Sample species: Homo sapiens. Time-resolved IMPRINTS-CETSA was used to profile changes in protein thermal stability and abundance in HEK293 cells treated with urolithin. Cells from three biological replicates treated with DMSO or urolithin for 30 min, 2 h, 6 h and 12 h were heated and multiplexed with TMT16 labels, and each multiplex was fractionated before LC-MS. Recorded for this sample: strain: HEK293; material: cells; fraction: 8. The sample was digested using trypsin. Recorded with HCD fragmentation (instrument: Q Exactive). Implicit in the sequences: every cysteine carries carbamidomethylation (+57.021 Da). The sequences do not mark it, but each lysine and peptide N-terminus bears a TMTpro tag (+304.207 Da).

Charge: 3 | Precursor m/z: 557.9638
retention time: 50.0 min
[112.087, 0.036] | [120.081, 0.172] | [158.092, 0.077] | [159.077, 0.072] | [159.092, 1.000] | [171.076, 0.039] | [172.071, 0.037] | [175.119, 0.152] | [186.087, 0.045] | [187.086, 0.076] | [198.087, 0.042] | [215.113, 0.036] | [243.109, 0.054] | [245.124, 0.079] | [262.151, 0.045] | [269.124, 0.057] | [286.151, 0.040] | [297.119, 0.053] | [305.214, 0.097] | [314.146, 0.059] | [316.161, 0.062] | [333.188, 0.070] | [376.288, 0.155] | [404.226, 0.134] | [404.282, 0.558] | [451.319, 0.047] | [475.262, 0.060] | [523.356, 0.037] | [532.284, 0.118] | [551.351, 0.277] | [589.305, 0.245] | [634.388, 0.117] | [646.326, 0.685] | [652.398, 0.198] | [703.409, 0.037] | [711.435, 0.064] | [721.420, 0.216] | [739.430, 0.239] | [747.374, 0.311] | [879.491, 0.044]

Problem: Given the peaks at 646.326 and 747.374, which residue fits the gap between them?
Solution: A gap of 101.048 fits threonine (T), residue mass 101.048.

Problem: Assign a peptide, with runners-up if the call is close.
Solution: VFTSWTGGGAAASR [near certain]

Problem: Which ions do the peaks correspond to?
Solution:
175.119 → y1
262.151 → y2
333.188 → y3
404.226 → y4
475.262 → y5
532.284 → y6
589.305 → y7
646.326 → y8
747.374 → y9
404.282 → b1
551.351 → b2
652.398 → b3
739.430 → b4
158.092 → y1-NH3
245.124 → y2-NH3
316.161 → y3-NH3
286.151 → y7-H2O++
634.388 → b3-H2O
721.420 → b4-H2O
376.288 → a1
523.356 → a2
711.435 → a4
159.077 → internal TG
172.071 → internal GGG
186.087 → internal GGA
243.109 → internal GGGA
112.087 → immonium R-NH3
120.081 → immonium F
159.092 → immonium W
305.214 → cleaved tag

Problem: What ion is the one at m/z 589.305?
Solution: That peak, m/z 589.305, is y7: the last 7 residues (GGAAASR), charge 1+.

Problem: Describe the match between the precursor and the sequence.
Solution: Calc. m/z 557.9640, error -0.3 ppm.

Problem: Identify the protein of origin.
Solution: Protease 1 (P15636, Achromobacter lyticus), residues 435 to 448.